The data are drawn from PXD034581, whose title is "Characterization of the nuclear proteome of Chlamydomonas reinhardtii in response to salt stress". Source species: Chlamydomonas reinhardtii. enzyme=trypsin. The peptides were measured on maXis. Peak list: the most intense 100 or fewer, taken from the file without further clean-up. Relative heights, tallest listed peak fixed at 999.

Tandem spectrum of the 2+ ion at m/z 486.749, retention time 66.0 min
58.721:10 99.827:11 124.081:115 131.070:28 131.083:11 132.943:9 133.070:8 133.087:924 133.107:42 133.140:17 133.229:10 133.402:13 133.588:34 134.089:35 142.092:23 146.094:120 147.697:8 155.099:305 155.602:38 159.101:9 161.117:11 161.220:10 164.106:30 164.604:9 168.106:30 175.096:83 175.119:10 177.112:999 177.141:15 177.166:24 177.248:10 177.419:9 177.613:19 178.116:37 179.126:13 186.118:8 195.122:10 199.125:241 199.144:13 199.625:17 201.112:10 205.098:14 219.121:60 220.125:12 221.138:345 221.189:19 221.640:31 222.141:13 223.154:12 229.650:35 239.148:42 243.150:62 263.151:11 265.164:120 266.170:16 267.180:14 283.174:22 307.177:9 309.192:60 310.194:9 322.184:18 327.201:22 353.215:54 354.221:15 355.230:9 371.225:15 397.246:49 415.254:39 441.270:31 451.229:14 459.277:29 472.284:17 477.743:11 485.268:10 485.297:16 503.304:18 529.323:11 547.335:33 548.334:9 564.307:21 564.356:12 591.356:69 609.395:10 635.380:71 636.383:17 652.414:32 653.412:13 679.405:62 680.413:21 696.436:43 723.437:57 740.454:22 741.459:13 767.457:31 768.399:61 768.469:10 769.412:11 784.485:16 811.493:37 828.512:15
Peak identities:
y1	175.119
y2	322.184
y3	451.229
y4	564.307
y6	768.399
b2	205.098
p-18^2	477.743
Potential peptides:
* GFGFIEFR, probability 90%
PTMs: none
Matched intensity: 3%
Cleavages seen: 5 of 7
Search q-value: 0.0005
Source protein: RRM domain-containing protein (CHLRE_13g573650v5, A0A2K3CZX1)
Taxon: Chlamydomonas reinhardtii
Precursor neutral mass: 971.483 Da